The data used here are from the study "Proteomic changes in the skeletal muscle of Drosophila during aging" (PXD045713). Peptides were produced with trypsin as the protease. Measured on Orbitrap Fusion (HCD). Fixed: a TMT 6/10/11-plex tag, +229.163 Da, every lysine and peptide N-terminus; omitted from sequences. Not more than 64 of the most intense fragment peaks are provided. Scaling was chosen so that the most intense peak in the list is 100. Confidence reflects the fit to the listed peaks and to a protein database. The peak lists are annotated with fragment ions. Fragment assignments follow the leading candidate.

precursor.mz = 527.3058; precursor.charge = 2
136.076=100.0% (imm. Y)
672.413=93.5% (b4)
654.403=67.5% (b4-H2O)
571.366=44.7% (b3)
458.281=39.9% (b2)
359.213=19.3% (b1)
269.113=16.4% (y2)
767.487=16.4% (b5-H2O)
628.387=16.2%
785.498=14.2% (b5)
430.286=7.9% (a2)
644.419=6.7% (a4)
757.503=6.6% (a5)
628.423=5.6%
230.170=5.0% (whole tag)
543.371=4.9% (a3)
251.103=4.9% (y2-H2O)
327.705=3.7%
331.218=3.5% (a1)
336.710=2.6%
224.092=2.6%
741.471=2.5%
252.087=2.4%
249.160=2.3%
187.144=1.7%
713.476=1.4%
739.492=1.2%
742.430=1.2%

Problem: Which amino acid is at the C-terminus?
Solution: S = serine.

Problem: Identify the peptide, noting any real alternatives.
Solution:
1. EVITIYS	high, 95%

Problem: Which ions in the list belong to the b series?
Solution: b1, b2, b3, b4 and b5.